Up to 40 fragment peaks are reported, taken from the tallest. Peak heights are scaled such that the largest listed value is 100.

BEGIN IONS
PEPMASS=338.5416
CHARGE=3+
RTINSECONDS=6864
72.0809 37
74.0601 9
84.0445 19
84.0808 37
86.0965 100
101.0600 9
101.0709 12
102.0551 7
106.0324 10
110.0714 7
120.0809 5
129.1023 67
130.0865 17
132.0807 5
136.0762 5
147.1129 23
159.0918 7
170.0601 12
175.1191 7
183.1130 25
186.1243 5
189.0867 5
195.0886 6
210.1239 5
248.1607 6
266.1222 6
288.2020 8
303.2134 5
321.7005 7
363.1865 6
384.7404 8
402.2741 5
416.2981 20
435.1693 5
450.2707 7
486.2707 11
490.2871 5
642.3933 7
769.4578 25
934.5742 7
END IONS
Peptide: QVQEILRK
How sure: fairly high, 90%
Molecular formula: C44H80N14O13; Calculated monoisotopic mass: 1012.6029 Da; Backbone bonds with an ion: 3 of 7; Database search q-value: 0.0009; Residues whose order the peaks leave open: Q1-I5
Peak identities: y1 = 147.1129 | y1++ = 74.0601 | y2 = 303.2134 | y3 = 416.2981 | y1-H2O = 129.1023 | y1-NH3 = 130.0865 | y6-NH3 = 769.4578 | y6-H2O++ = 384.7404 | b2-H2O = 210.1239 | a1 = 101.0709 | immonium V = 72.0809 | immonium E-H2O = 84.0445 | immonium K-NH3 = 84.0808 | immonium L/I = 86.0965 | immonium E = 102.0551

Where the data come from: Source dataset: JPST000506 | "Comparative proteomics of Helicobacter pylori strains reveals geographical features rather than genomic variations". Experimental condition: organism: Helicobacter pylori. Cleaved with trypsin.